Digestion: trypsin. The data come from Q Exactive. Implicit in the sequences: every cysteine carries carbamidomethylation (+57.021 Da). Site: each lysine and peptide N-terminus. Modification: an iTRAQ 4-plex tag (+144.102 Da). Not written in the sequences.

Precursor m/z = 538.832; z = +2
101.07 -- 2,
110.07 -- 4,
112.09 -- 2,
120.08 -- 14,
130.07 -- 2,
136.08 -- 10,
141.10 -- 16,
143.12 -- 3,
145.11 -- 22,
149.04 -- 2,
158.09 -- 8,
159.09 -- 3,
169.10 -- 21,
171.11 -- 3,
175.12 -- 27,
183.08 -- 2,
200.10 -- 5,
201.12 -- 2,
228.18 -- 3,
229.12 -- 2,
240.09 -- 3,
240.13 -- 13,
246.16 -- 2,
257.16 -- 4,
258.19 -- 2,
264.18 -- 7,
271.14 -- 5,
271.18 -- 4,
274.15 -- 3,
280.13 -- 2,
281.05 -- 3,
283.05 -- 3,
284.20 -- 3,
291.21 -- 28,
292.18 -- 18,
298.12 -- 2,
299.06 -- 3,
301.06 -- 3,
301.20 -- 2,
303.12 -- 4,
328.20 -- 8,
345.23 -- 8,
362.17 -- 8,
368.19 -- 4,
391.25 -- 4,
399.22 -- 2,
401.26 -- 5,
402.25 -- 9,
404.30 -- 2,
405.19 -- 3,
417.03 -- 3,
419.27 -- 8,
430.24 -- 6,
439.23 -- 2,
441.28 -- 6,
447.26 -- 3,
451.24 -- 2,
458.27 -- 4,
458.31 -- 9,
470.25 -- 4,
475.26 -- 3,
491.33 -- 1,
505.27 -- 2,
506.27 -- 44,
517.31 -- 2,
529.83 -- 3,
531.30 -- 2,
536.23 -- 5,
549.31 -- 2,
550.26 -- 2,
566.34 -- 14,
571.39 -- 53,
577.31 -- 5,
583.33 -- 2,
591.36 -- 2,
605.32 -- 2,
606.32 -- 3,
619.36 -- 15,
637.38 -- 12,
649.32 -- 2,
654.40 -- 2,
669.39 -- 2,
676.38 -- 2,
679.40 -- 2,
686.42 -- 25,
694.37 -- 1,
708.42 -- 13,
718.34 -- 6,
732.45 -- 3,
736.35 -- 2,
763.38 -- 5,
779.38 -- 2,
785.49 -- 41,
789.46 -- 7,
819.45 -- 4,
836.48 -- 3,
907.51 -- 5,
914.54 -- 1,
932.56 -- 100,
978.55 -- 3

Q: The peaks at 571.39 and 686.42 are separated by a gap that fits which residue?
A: Here the gap is 115.03, a match for aspartate (D) with its residue mass of 115.03.

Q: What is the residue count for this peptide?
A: Length: 8 residues.

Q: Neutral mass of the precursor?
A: The neutral mass is 1075.649 Da, from (m/z − 1.00728) × 2.

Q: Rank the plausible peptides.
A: FVDILGLR, 99%

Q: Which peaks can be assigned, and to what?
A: 175.12 = y1 | 345.23 = y3 | 458.31 = y4 | 571.39 = y5 | 686.42 = y6 | 785.49 = y7 | 292.18 = b1 | 391.25 = b2 | 506.27 = b3 | 619.36 = b4 | 732.45 = b5 | 789.46 = b6 | 158.09 = y1-NH3 | 271.18 = y2-NH3 | 328.20 = y3-NH3 | 441.28 = y4-NH3 | 669.39 = y6-NH3 | 264.18 = a1 | 591.36 = a4 | 529.83 = prec-H2O++ | 143.12 = internal-LG-CO | 171.11 = internal-LG | 201.12 = internal-DI-CO | 229.12 = internal-DI | 284.20 = internal-ILG | 399.22 = internal-DILG | 112.09 = imm. R-NH3 | 120.08 = imm. F | 145.11 = intact tag